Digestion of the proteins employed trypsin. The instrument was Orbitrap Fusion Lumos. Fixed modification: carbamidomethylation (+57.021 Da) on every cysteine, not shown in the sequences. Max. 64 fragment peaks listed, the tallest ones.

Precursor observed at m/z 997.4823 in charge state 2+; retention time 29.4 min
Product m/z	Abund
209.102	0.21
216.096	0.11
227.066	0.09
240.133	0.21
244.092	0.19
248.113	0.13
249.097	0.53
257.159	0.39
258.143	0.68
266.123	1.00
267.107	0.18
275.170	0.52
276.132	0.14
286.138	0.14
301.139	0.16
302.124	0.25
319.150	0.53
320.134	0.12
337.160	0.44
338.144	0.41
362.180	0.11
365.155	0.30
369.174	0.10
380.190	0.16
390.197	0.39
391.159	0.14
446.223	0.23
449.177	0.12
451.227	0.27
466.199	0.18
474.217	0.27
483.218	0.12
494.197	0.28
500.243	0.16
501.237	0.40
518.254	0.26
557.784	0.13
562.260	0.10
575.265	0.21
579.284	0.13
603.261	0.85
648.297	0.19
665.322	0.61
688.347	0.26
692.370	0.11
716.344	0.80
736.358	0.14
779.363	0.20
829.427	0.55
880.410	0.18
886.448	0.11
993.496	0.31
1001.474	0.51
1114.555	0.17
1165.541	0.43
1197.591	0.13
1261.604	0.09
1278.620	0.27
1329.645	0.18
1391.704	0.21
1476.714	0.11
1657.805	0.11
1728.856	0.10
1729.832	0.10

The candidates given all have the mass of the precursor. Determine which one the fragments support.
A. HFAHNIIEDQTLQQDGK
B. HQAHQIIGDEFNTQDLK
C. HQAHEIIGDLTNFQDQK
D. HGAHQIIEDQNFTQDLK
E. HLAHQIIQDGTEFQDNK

The answer is HQAHEIIGDLTNFQDQK, option C. Per candidate, the matched b and y ions number 0 for A, 6 for B, 25 for C, 6 for D and 0 for E.

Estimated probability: 0.99
Assigned peaks: AH internal 209.10, TN internal 216.10, QD internal 244.09, b2-H2O 248.11, b2-NH3 249.10, y2-H2O 257.16, y2-NH3 258.14, b2 266.12, HE internal 267.11, y2 275.17, FQ internal 276.13, IGD internal 286.14, b3-H2O 319.15, b3-NH3 320.13, b3 337.16, AHE internal 338.14, HEI-H2O internal 362.18, HEI internal 380.19, y3 390.20, FQD internal 391.16, a4 446.22, AHEI internal 451.23, QAHE internal 466.20, b4 474.22, y4-H2O 500.24, b9++ 501.24, y4 518.25, b10++ 557.78, a5 575.27, b5 603.26, y5-NH3 648.30, y5 665.32, a6 688.35, b6 716.34, y6 779.36, b7 829.43, y7 880.41, b8 886.45, y8 993.50, b9 1001.47, b10 1114.56, y10 1165.54, b11-H2O 1197.59, y11-NH3 1261.60, y11 1278.62, b12 1329.65, y12 1391.70, b13 1476.71, y14 1657.81, y15 1728.86